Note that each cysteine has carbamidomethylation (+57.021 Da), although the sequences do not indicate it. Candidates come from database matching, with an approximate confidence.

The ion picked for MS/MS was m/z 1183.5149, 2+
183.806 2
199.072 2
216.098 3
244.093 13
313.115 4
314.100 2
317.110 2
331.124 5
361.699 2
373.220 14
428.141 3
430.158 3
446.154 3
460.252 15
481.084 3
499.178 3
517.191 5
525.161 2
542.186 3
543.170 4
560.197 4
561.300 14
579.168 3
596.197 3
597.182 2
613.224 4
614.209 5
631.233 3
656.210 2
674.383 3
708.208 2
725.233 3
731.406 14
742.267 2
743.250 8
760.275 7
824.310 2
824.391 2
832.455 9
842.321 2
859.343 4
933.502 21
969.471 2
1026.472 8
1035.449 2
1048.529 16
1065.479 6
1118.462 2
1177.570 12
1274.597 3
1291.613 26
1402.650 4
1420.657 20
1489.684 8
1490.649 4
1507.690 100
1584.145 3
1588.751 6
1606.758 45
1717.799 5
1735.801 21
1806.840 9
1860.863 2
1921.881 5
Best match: NESNDAEVSENEDTTGLTSPTR
Estimated probability: 0.99
PTMs: none; Formula: C92H148N28O45; Calculated mass: 2365.0153 Da; Share of listed intensity explained: 87%; Bonds covered: 18 of 21; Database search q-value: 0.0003; Observed mass: 2365.015 Da
Annotated peaks: {"y14": 1507.690, "y15": 1606.758, "y12": 1291.613, "y16": 1735.801, "y9": 933.502, "y13": 1420.657, "y10": 1048.529, "y4": 460.252, "y7": 731.406, "y5": 561.300, "y3": 373.220, "b2": 244.093, "y11": 1177.570, "y17": 1806.840, "y8": 832.455, "y14-H2O": 1489.684, "b7-NH3": 743.250, "b7": 760.275, "y15-H2O": 1588.751, "y18": 1921.881, "b3": 331.124, "y16-H2O": 1717.799, "b6-NH3": 614.209, "b5": 560.197, "b5-NH3": 543.170, "b6-H2O": 613.224, "b3-H2O": 313.115, "b8": 859.343, "y13-H2O": 1402.650, "a2": 216.098, "internal NDAE": 430.158, "y12-NH3": 1274.597, "b5-H2O": 542.186, "b4-NH3": 428.141, "y6": 674.383, "b6": 631.233, "internal ESND": 446.154, "internal SND": 317.110, "b7-H2O": 742.267, "b8-NH3": 842.321, "b3-NH3": 314.100}

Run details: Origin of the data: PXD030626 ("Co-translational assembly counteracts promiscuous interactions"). This one is from Saccharomyces cerevisiae. Experimental condition: material: affinity pull-down eluate. Digested with trypsin. The instrument used was Orbitrap Fusion Lumos. Peaks come from MaxQuant's processed lists, in which most multiply charged fragments are given as 1+.